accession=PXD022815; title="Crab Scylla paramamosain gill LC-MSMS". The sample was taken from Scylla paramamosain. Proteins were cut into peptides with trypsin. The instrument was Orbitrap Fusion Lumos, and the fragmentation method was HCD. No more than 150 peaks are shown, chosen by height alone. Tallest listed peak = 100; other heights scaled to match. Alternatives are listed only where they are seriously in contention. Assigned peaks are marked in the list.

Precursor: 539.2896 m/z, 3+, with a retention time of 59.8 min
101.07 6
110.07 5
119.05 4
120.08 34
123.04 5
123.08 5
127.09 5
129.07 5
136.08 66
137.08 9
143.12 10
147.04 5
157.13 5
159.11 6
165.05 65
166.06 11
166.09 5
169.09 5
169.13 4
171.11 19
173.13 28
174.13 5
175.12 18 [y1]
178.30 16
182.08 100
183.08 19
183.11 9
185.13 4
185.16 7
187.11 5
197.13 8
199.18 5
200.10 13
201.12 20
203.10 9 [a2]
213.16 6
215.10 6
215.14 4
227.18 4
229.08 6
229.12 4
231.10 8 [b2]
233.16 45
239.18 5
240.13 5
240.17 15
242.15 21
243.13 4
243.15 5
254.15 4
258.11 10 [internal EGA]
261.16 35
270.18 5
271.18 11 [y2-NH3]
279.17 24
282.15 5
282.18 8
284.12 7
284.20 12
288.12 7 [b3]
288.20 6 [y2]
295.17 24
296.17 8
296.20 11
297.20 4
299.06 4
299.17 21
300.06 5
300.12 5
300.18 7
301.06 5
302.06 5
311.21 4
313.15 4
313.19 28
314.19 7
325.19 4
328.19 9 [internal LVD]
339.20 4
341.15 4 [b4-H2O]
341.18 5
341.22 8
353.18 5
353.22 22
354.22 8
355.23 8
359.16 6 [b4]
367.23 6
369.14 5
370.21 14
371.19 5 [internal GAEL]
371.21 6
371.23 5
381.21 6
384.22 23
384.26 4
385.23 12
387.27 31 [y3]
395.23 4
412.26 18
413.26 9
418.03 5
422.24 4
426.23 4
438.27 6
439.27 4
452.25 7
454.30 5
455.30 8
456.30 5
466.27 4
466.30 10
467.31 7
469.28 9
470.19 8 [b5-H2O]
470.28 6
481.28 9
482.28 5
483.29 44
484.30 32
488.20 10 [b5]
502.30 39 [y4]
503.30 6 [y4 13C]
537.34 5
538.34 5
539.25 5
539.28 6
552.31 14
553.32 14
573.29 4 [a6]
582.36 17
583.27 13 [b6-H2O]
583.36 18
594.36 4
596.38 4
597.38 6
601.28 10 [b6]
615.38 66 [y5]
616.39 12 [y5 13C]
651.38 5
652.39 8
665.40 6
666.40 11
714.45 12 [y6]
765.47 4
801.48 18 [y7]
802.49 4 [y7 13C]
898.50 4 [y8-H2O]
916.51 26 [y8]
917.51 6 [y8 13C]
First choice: TEGAELVDSVLDVIR - confident, 99%
Modifications: none
Molecular formula: C69H118N18O26
Error: +0.3 ppm
Matched intensity: 21%
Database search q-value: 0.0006
Observed mass: 1614.847 Da